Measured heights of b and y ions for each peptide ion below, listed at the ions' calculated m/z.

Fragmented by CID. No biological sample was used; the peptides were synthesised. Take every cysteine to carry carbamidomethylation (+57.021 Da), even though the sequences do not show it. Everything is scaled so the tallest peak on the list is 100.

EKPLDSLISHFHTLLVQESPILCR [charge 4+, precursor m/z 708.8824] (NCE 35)
258.145, 2 "b2"
329.689, 24 "y5++"
335.150, 6 "y2"
373.205, 10 "y6++"
374.205, 2 "b10+++"
448.234, 17 "y3"
448.758, 6 "b8++"
501.755, 8 "y8++"
502.596, 1 "b13+++"
522.620, 1 "y13+++"
540.291, 5 "b14+++"
551.290, 6 "y9++"
561.318, 11 "y4"
577.986, 20 "b15+++"
583.309, 3 "b5"
607.832, 4 "y10++"
611.009, 17 "b16+++"
617.330, 3 "y15+++"
634.338, 3 "b11++"
646.340, 3 "y16+++"
653.695, 50 "b17+++"
658.370, 100 "y5"
664.374, 3 "y11++"
670.341, 3 "b6"
684.035, 4 "y17+++"
696.709, 53 "b18+++"
714.898, 1 "y12++"
725.720, 21 "b19+++"
745.403, 38 "y6"
750.740, 1 "y19+++"
753.391, 4 "b13++"
758.071, 4 "b20+++"
783.425, 3 "b7"
795.765, 6 "b21+++"
809.933, 11 "b14++"
833.460, 8 "b22+++"
859.128, 23 "y22+++"
866.475, 32 "b15++"
874.445, 30 "y7"
886.804, 2 "b23+++"
896.509, 2 "b8"
901.827, 4 "y23+++"
916.009, 55 "b16++"
925.491, 2 "y15++"
969.007, 2 "y16++"
980.039, 15 "b17++"
1002.504, 12 "y8"
1044.560, 14 "b18++"
1088.076, 23 "b19++"
1101.572, 2 "y9"

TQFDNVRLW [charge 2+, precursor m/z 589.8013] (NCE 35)
205.097, 10 "y1"
230.114, 34 "b2"
318.181, 11 "y2"
377.182, 9 "b3"
431.214, 3 "b7++"
474.282, 36 "y3"
475.248, 9 "y7++"
487.756, 14 "b8++"
492.209, 4 "b4"
539.277, 4 "y8++"
573.351, 14 "y4"
606.252, 2 "b5"
687.394, 12 "y5"
705.320, 9 "b6"
802.421, 22 "y6"
861.421, 15 "b7"
949.489, 100 "y7"
974.505, 20 "b8"

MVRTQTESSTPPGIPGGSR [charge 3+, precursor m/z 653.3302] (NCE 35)
237.127, 2 "y5++"
370.706, 4 "y8++"
419.233, 100 "y9++"
467.227, 2 "b8++"
469.756, 4 "y10++"
473.247, 14 "y5"
510.743, 1 "b9++"
561.266, 16 "b10++"
609.793, 5 "b11++"
621.310, 2 "y13++"
643.352, 2 "y7"
735.863, 2 "y15++"
740.405, 11 "y8"
743.372, 15 "b14++"
820.409, 2 "b16++"
837.458, 49 "y9"
846.414, 2 "b7"
938.505, 1 "y10"
1020.478, 3 "b9"
1121.526, 40 "b10"

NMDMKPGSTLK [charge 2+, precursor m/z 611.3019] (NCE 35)
246.091, 7 "b2"
260.197, 1 "y2"
361.118, 11 "b3"
365.727, 1 "y7++"
431.183, 3 "b8++"
488.760, 10 "y9++"
492.158, 4 "b4"
505.298, 2 "y5"
538.249, 1 "b10++"
554.280, 20 "y10++"
602.351, 100 "y6"
730.446, 9 "y7"
861.359, 13 "b8"
962.407, 1 "b9"
976.513, 14 "y9"
1075.491, 5 "b10"

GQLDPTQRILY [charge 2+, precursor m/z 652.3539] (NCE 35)
186.087, 1 "b2"
295.165, 7 "y2"
299.171, 3 "b3"
397.232, 2 "y6++"
414.198, 5 "b4"
445.758, 2 "y7++"
505.275, 21 "b9++"
559.814, 7 "y9++"
561.817, 100 "b10++"
564.350, 3 "y4"
740.357, 2 "b7"
890.509, 17 "y7"
896.458, 2 "b8"
1005.536, 8 "y8"
1009.543, 15 "b9"
1118.620, 3 "y9"
1122.627, 3 "b10"

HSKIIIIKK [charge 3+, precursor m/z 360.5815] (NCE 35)
147.113, 15 "y1"
225.098, 52 "b2"
233.642, 15 "b4++"
251.192, 15 "y4++"
275.208, 11 "y2"
290.184, 89 "b5++"
307.734, 33 "y5++"
346.726, 52 "b6++"
353.193, 15 "b3"
388.292, 52 "y3"
403.268, 19 "b7++"
428.323, 11 "y7++"
466.277, 22 "b4"
467.316, 78 "b8++"
471.839, 30 "y8++"
501.376, 100 "y4"
579.361, 15 "b5"
614.460, 15 "y5"
692.445, 11 "b6"
727.544, 4 "y6"
805.529, 19 "b7"

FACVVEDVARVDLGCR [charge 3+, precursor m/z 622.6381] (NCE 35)
219.113, 6 "b2"
379.143, 16 "b3"
392.171, 5 "y3"
438.229, 6 "y7++"
473.748, 5 "y8++"
478.212, 7 "b4"
505.255, 10 "y4"
523.282, 7 "y9++"
574.282, 16 "b10++"
577.280, 6 "b5"
580.796, 8 "y10++"
645.317, 35 "y11++"
681.330, 6 "b12++"
694.851, 75 "y12++"
706.323, 2 "b6"
719.350, 7 "y6"
737.872, 2 "b13++"
744.385, 69 "y13++"
821.350, 18 "b7"
824.401, 100 "y14++"
859.919, 12 "y15++"
920.418, 1 "b8"
991.455, 2 "b9"